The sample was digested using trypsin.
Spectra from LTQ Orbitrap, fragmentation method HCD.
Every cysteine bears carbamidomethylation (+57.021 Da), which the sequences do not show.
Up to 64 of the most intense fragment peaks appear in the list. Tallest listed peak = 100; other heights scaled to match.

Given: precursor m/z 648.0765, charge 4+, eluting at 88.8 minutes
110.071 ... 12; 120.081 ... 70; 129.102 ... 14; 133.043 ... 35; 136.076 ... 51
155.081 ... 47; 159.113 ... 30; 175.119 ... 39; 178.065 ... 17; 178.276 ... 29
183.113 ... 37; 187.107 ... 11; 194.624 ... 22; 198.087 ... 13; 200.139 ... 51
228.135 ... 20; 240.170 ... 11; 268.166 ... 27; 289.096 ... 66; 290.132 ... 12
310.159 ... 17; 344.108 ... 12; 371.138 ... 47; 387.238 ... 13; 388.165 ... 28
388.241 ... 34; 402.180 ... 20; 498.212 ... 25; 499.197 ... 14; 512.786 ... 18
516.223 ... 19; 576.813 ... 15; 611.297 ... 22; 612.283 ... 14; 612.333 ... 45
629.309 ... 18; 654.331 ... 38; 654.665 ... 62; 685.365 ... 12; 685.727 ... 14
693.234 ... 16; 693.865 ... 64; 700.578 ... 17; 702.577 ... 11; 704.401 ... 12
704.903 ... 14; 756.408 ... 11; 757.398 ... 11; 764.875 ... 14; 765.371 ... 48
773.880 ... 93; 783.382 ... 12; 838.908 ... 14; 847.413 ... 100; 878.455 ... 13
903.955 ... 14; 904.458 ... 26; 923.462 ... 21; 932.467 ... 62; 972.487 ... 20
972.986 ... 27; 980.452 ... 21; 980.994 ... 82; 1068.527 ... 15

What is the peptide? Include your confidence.
QVCQLPGLFCYAQHIASIDGRR
Estimated probability: 99%
Also possible: none close

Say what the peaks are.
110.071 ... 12 H immonium; 120.081 ... 70 F immonium; 129.102 ... 14 ?; 133.043 ... 35 C(cam) immonium; 136.076 ... 51 Y immonium
155.081 ... 47 internal PG; 159.113 ... 30 ?; 175.119 ... 39 y1+; 178.065 ... 17 ?; 178.276 ... 29 ?
183.113 ... 37 ?; 187.107 ... 11 ?; 194.624 ... 22 y3++; 198.087 ... 13 ?; 200.139 ... 51 a2+
228.135 ... 20 b2+; 240.170 ... 11 ?; 268.166 ... 27 internal LPG; 289.096 ... 66 internal CQ; 290.132 ... 12 ?
310.159 ... 17 ?; 344.108 ... 12 ?; 371.138 ... 47 b3-NH3+; 387.238 ... 13 ?; 388.165 ... 28 b3+
388.241 ... 34 y3+; 402.180 ... 20 internal CQL; 498.212 ... 25 b4-H2O+; 499.197 ... 14 b4-NH3+; 512.786 ... 18 y9++
516.223 ... 19 b4+; 576.813 ... 15 y10++; 611.297 ... 22 b5-H2O+; 612.283 ... 14 b5-NH3+; 612.333 ... 45 y11++
629.309 ... 18 b5+; 654.331 ... 38 y17+++; 654.665 ... 62 y17+++ 13C; 685.365 ... 12 ?; 685.727 ... 14 ?
693.234 ... 16 ?; 693.865 ... 64 y12++; 700.578 ... 17 ?; 702.577 ... 11 ?; 704.401 ... 12 ?
704.903 ... 14 ?; 756.408 ... 11 y7-H2O+; 757.398 ... 11 y7-NH3+; 764.875 ... 14 y13-H2O++; 765.371 ... 48 b7-H2O+
773.880 ... 93 y13++; 783.382 ... 12 b7+; 838.908 ... 14 y14-NH3++; 847.413 ... 100 y14++; 878.455 ... 13 b8-H2O+
903.955 ... 14 y15++; 904.458 ... 26 y15++ 13C; 923.462 ... 21 y16-H2O++; 932.467 ... 62 y16++; 972.487 ... 20 y17-NH3++
972.986 ... 27 y17-NH3++ 13C; 980.452 ... 21 ?; 980.994 ... 82 y17++; 1068.527 ... 15 ?

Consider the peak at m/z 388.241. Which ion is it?
The peak at m/z 388.241 is the ion y3+, which here means the last 3 residues (GRR), charge 1+.

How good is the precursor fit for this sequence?
Expected m/z 648.0758; deviation +1.1 ppm.

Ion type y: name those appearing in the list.
y1, y3, y9, y10, y11, y12, y13, y14, y15, y16 and y17.